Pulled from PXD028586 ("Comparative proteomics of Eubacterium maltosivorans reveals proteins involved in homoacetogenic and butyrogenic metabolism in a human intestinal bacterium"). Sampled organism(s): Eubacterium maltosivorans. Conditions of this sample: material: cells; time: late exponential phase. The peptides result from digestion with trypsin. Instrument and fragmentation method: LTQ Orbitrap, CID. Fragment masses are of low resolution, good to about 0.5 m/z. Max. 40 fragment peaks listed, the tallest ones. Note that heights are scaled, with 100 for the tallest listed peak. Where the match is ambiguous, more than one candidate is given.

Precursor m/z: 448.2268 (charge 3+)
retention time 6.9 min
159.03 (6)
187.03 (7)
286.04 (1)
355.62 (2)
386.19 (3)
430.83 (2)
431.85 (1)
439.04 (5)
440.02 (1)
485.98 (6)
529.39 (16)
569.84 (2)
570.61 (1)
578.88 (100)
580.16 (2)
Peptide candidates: {"SVVSGNNVTHSNK": "90%"}
PTMs: none
Calculated mass: 1341.6637 Da
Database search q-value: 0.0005
From protein: Large ribosomal subunit protein bL28 (rpmB, A0A4P9C6C1)
Position in protein: 11-23
Organism: Eubacterium maltosivorans
Neutral mass: 1341.659 Da
Stretches of unproven order: S1-V2, G5-K13
What each peak is: 485.98: y9++ | 529.39: y10++ | 578.88: y11++ | 187.03: b2 | 159.03: a2